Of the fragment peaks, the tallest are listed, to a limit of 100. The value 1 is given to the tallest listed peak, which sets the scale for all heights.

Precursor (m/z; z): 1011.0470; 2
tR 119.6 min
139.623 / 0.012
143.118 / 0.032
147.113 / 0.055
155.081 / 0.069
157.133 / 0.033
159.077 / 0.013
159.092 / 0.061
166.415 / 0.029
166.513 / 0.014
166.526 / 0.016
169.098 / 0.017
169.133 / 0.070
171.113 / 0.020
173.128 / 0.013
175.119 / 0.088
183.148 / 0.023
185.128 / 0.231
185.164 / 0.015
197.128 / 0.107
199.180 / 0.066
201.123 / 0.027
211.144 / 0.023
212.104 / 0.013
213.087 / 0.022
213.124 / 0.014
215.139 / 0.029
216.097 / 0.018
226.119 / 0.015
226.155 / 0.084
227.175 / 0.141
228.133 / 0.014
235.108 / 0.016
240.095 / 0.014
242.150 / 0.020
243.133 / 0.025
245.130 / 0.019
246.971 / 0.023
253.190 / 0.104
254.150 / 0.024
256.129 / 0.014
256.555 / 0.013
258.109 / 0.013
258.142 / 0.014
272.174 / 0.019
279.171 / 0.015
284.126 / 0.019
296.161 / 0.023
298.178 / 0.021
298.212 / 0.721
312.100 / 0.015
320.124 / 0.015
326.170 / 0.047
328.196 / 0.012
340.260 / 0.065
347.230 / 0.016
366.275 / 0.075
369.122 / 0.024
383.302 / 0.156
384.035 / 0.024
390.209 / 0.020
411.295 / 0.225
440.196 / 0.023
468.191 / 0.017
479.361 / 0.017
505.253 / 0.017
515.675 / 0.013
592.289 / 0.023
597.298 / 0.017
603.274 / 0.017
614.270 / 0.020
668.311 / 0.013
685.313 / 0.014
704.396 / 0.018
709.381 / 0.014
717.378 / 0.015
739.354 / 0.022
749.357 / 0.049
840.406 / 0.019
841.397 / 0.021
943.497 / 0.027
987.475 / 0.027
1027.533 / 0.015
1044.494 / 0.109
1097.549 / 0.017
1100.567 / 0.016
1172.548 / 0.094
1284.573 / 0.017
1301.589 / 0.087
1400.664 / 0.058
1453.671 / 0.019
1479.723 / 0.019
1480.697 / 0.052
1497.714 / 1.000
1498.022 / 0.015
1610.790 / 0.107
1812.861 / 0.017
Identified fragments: {"GI-CO internal": 143.118, "a2": 157.133, "PV-CO internal": 169.133, "GI internal": 171.113, "y1": 175.119, "LP-CO internal": 183.148, "b2": 185.128, "PV internal": 197.128, "LL-CO internal": 199.180, "LP internal": 211.144, "LL internal": 227.175, "FS internal": 235.108, "EQ internal": 258.109, "SGI internal": 258.142, "b3": 298.212, "PVE internal": 326.170, "LLL internal": 340.260, "a4": 383.302, "b4": 411.295, "y4": 505.253, "y5": 592.289, "y6": 739.354, "y13++": 749.357, "y7": 840.406, "y8": 987.475, "y9": 1044.494, "y10": 1172.548, "y11-NH3": 1284.573, "y11": 1301.589, "y12": 1400.664, "y13-H2O": 1479.723, "y13-NH3": 1480.697, "y13": 1497.714, "y14": 1610.790}
Peptide call: ALLLLPVEQGFTFSGIC[Carbamidomethyl]R
Est. probability: 0.99
PTMs: carbamidomethylation on C17
Monoisotopic mass: 2020.0816 Da
Error: -1.0 ppm
From protein: Polynucleotide 5'-hydroxyl-kinase NOL9 (NOL9, Q5SY16)
Species: Homo sapiens
Stretches of unproven order: A1-L2, G15-C17

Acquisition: Material from Homo sapiens was analysed. The digestion used trypsin. Note that the data were acquired on Q Exactive with HCD fragmentation.